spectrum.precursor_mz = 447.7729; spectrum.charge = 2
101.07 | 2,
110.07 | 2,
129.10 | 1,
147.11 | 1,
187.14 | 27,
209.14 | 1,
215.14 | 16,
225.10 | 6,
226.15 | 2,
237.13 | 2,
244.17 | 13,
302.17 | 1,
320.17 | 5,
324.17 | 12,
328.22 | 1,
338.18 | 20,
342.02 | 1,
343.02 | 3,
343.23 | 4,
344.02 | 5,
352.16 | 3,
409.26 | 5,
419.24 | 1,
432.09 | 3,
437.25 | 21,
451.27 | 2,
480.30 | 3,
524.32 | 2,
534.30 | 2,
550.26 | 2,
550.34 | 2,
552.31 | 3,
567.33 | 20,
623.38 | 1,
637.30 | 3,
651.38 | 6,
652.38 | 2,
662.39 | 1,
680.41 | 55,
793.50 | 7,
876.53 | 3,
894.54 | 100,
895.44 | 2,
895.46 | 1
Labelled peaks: 147.11 y1, 244.17 y2, 343.23 y3, 480.30 y4, 567.33 y5, 680.41 y6, 793.50 y7, 215.14 b2, 328.22 b3, 552.31 b5, 651.38 b6, 129.10 y1-18, 226.15 y2-18, 662.39 y6-18, 534.30 b5-18, 187.14 a2, 524.32 a5, 894.54 p, 209.14 internal HV-28, 225.10 internal SH, 237.13 internal HV, 320.17 internal ISH-18, 324.17 internal SHV, 338.18 internal ISH, 437.25 internal ISHV, 110.07 imm H
Best match: TLISHVPK - toss-up / TIISHVPK - toss-up
The sequence fits with Ile and with Leu.
Measured neutral mass: 893.531 Da

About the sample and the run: The biological material was derived from Schistosoma haematobium. Sample details: strain: Egyptian strain. Cleaved with trypsin. Measurements were performed with TripleTOF 5600 as the instrument.